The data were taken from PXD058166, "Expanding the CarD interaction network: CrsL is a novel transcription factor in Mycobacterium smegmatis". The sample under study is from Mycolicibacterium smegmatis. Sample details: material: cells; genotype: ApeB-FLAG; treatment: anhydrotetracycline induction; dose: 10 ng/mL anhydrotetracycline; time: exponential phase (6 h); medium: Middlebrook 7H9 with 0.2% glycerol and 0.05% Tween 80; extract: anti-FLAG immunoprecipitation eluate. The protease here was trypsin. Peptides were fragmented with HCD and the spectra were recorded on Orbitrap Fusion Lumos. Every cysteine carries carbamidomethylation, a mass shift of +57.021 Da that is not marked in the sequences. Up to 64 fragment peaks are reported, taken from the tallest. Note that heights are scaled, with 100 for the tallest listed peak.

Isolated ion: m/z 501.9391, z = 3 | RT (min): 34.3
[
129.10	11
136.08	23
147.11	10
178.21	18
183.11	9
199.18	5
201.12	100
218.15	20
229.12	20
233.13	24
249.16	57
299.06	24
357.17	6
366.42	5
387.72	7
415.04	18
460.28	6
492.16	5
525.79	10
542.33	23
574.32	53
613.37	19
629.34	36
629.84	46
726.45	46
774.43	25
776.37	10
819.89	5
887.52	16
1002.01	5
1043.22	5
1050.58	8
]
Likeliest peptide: DLQPYIGKEIEAK - firm
PTMs: none; Molecular formula: C68H110N16O22; Theoretical neutral mass: 1502.7981 Da; Intensity explained: 59%; From protein: Small ribosomal subunit protein bS1 (rpsA, A0QYY6); Location: 160-172; Protein's organism: Mycolicibacterium smegmatis; Precursor neutral mass: 1502.795 Da
Fragment assignments: 129.10 (y1-H2O+) | 136.08 (immonium Y) | 147.11 (y1+) | 201.12 (a2+) | 218.15 (y2+) | 229.12 (b2+) | 357.17 (b3+) | 387.72 (y7++) | 460.28 (y4+) | 525.79 (y9++) | 574.32 (y10++) | 629.34 (y11-H2O++) | 629.84 (y11-NH3++) | 774.43 (y7+) | 887.52 (y8+) | 1050.58 (y9+)